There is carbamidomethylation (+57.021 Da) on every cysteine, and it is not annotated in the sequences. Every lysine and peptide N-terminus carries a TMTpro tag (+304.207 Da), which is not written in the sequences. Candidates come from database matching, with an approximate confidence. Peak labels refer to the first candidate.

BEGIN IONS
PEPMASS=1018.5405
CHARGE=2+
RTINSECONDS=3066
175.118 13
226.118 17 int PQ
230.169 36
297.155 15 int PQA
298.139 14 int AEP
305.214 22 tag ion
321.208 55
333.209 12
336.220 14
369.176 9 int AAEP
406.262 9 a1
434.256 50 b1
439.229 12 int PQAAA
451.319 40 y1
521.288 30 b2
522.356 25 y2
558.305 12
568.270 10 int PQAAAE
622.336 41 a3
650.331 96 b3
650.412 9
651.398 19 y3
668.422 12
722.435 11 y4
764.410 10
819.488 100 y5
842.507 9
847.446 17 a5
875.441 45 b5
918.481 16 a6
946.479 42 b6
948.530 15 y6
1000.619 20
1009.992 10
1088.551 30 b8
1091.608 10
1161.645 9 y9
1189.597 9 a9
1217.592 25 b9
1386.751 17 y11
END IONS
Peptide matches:
- ESEPQAAAEPAEAK | firm, 99%
Modifications: only the fixed ones | Error: -2.7 ppm | Explained intensity: 77% | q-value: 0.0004 | From protein: Brain acid soluble protein 1 (BASP1, P80723) | Protein's organism: Homo sapiens

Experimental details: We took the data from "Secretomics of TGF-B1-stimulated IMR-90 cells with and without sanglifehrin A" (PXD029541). Biological source: Homo sapiens. Sample details: strain: IMR-90; material: lung fibroblast culture supernatant (secretome); method: TMT multiplexed, Orbitrap Fusion Lumos; extract: tryptic peptides. Enzyme used for proteolysis: trypsin.